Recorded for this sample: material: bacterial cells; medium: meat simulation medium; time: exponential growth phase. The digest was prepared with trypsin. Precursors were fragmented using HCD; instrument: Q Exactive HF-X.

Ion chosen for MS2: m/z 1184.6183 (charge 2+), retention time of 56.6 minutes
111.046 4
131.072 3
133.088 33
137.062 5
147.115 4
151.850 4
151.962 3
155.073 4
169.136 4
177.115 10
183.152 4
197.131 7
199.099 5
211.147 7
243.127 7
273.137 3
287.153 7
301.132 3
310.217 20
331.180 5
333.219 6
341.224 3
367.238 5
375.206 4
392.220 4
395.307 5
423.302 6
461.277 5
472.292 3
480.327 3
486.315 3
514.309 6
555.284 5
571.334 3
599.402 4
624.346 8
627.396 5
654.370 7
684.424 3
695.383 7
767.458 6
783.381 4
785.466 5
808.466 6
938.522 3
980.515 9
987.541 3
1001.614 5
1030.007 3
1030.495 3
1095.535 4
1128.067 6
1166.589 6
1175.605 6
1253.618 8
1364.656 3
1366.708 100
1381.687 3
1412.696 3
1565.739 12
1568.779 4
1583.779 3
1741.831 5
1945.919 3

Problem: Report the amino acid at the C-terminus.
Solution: K, that is, lysine.

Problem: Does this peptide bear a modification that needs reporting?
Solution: Yes, this peptide has oxidation on W9.

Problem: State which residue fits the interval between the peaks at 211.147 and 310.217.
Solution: Gap 99.070: valine (V), residue mass 99.068.

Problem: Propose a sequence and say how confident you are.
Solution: {"IPVLGFGTW(+15.99)QSADGDIAYQSVK": "90%"}

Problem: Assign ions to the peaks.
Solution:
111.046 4 n/a
131.072 3 n/a
133.088 33 n/a
137.062 5 n/a
147.115 4 y1
151.850 4 n/a
151.962 3 n/a
155.073 4 n/a
169.136 4 n/a
177.115 10 n/a
183.152 4 a2
197.131 7 n/a
199.099 5 n/a
211.147 7 b2
243.127 7 n/a
273.137 3 n/a
287.153 7 n/a
301.132 3 n/a
310.217 20 b3
331.180 5 n/a
333.219 6 y3
341.224 3 n/a
367.238 5 internal PVLG
375.206 4 internal LGFG
392.220 4 n/a
395.307 5 a4
423.302 6 b4
461.277 5 y4
472.292 3 n/a
480.327 3 b5
486.315 3 n/a
514.309 6 internal PVLGF
555.284 5 n/a
571.334 3 internal PVLGFG
599.402 4 a6
624.346 8 y5
627.396 5 b6
654.370 7 n/a
684.424 3 b7
695.383 7 y6
767.458 6 b8-18
783.381 4 y14-18(2+)
785.466 5 b8
808.466 6 y7
938.522 3 n/a
980.515 9 y9
987.541 3 b9
1001.614 5 n/a
1030.007 3 y19(2+)
1030.495 3 n/a
1095.535 4 y10
1128.067 6 y21(2+)
1166.589 6 y11
1175.605 6 p-18(2+)
1253.618 8 y12
1364.656 3 y13-17
1366.708 100 n/a
1381.687 3 y13
1412.696 3 n/a
1565.739 12 y14-18
1568.779 4 n/a
1583.779 3 n/a
1741.831 5 y16
1945.919 3 y18

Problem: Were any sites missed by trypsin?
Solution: None present.

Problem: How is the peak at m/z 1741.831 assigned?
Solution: The peak at m/z 1741.831 comes from y16, that is, the last 16 residues (GTWQSADGDIAYQSVK), charge 1+.

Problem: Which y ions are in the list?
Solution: y1, y3, y4, y5, y6, y7, y9, y10, y11, y12, y13, y16, y18, y19 and y21.